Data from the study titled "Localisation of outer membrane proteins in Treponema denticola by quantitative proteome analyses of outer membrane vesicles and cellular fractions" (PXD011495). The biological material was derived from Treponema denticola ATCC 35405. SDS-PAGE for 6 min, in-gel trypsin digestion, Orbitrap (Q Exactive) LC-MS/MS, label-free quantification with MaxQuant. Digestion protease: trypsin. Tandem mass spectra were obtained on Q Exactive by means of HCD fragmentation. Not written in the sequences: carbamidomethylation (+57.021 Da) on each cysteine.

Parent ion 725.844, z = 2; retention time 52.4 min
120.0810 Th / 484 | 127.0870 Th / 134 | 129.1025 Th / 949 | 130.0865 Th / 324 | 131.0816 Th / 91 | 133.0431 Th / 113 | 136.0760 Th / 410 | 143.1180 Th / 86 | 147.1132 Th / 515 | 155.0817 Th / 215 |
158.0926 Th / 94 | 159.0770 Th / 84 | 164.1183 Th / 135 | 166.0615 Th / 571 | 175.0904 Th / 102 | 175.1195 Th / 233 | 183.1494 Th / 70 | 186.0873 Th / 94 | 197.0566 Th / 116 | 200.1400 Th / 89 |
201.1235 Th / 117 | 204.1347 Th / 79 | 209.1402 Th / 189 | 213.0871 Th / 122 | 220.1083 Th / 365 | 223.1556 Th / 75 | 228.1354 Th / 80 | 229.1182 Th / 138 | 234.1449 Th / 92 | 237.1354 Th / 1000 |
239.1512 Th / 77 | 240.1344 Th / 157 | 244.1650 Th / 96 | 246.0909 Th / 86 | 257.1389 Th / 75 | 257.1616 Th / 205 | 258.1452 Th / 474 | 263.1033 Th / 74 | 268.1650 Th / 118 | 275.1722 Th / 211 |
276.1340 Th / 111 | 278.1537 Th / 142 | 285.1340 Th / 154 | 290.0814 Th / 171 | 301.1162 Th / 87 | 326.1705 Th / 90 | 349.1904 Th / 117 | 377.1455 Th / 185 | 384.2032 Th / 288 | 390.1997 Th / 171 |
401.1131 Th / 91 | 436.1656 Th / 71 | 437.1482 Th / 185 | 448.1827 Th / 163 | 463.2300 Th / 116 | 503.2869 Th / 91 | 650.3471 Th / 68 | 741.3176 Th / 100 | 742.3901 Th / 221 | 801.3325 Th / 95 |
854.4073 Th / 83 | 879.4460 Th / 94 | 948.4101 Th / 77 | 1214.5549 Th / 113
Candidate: VHFQCEFLDQK
Match probability: 0.99
Next best: none
Mods: only the fixed ones | Molecular formula: C65H95N17O19S | Calculated mass: 1449.6711 Da | Matched intensity: 48% | Bond coverage: 7 of 10 | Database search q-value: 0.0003 | Protein: PilZ domain-containing protein (TDE_1318, Q73N38) | Species: Treponema denticola | Measured neutral mass: 1449.673 Da
Peak annotations: [(147.11, "y1"), (275.17, "y2"), (390.20, "y3"), (503.29, "y4"), (650.35, "y5"), (1214.55, "y9"), (237.14, "b2"), (384.20, "b3"), (801.33, "b6"), (948.41, "b7"), (129.10, "y1-H2O"), (130.09, "y1-NH3"), (257.16, "y2-H2O"), (258.15, "y2-NH3"), (209.14, "a2"), (436.17, "internal-FQC"), (437.15, "internal-CEF"), (120.08, "imm(F)"), (133.04, "imm(C(cam))")]